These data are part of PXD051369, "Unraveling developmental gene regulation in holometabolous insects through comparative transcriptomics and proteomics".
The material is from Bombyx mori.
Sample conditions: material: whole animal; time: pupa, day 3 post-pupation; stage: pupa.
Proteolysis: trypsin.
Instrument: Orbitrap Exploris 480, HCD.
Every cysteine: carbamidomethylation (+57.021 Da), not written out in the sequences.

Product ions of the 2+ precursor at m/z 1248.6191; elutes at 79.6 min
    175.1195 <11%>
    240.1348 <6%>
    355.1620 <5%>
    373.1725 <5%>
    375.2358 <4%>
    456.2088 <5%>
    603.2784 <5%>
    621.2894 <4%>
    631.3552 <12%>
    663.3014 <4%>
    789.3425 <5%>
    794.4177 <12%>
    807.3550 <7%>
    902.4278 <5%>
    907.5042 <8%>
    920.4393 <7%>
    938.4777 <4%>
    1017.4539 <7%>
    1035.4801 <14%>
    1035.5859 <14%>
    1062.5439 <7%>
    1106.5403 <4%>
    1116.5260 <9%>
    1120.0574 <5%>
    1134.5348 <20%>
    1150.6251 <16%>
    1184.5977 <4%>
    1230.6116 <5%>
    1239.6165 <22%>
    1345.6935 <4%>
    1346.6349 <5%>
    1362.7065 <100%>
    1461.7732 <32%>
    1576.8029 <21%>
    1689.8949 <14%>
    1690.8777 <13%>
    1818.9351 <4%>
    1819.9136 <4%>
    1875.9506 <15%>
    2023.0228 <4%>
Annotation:
y1 175.12
y3 375.24
y6 631.36
y7 794.42
y8 907.50
y10 1150.63
y12 1362.71
y13 1461.77
y14 1576.80
y15 1689.89
y16 1818.94
y17 1875.95
y17++ 938.48
y18 2023.02
y19++ 1062.54
y20++ 1120.06
b3 373.17
b5 621.29
b7 807.36
b8 920.44
b10 1134.53
b2-H2O 240.13
b3-H2O 355.16
b4-H2O 456.21
b5-H2O 603.28
b7-H2O 789.34
b8-H2O 902.43
b9-H2O 1017.45
b10-H2O 1116.53
a10 1106.54
p-H2O++ 1239.62
Suggested sequence: EKDTFGELDVPDDKLYGAQTVR
Assignment confidence: firm, 99%
Mods: none | Calculated mass: 2495.2180 Da | Share of listed intensity explained: 85% | Cleavages seen: 15 of 21 | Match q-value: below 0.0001 | Precursor neutral mass: 2495.224 Da | Residues the ladder does not order: E1-K2, P11-D12, D13-K14, G17-Q19, T20-V21